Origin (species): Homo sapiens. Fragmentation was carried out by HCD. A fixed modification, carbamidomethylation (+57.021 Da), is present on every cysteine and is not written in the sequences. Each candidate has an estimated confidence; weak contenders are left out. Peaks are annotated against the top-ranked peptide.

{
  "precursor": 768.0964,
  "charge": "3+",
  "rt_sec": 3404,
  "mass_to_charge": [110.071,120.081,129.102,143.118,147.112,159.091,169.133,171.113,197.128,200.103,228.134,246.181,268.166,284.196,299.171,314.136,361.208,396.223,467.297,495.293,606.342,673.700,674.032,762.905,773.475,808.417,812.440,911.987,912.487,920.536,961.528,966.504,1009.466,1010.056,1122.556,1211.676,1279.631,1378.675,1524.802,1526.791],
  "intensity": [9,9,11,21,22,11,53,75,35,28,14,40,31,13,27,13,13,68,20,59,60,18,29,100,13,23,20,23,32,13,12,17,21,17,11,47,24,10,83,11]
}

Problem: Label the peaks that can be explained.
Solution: 147.112 -> y(1), 246.181 -> y(2), 361.208 -> y(3), 773.475 -> y(7), 920.536 -> y(8), 1211.676 -> y(11), 606.342 -> y(11)++, 1524.802 -> y(14), 762.905 -> y(14)++, 812.440 -> y(15)++, 911.987 -> y(17)++, 961.528 -> y(18)++, 1010.056 -> y(19)++, 673.700 -> y(19)+++, 171.113 -> b(2), 284.196 -> b(3), 129.102 -> y(1)-H2O, 143.118 -> a(2), 169.133 -> internal PV-CO, 197.128 -> internal PV, 200.103 -> internal AQ, 228.134 -> internal QV, 268.166 -> internal PVA, 299.171 -> internal VAQ, 314.136 -> internal PTD, 396.223 -> internal PVAQ, 495.293 -> internal PVAQV, 110.071 -> H immonium, 120.081 -> F immonium, 674.032 -> y(19)+++ isotope, 912.487 -> y(17)++ isotope

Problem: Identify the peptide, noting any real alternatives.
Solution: VALPVAQVPTDPGHFSVLLDVK [secure]